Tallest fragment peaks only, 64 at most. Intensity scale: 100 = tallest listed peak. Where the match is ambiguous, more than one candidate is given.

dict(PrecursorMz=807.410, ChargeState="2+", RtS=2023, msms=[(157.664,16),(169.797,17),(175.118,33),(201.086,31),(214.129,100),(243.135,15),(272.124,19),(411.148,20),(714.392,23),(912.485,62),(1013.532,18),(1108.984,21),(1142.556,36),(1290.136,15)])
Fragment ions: y1 +R = 175.118, y6 = 714.392, y8 +PT = 912.485, y9 +T = 1013.532, b2 +AE = 201.086, b3 +A = 272.124, IE internal = 243.135
Leading candidate: AEASIETPTPVQSQR
Confidence in the match: 0.90
Other candidates: -
Modifications: none
Calculated mass: 1612.8057 Da
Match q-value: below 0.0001
Protein: Sec-independent protein translocase protein TatA (tatA, P9WGA1)
Residues: 52-66
Species: Mycobacterium tuberculosis
Neutral mass: 1612.805 Da
Order not shown by the fragments: A1-E2, S4-E6, P8-T9, P10-Q14

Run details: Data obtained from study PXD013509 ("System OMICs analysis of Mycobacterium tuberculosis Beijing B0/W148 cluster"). In terms of species, the sample is from Mycobacterium tuberculosis. Sample conditions: material: cells; medium: Middlebrook 7H9 with OADC; extract: whole-cell lysate, in-gel trypsin digest. Protein cleavage by trypsin. The instrument was Q Exactive.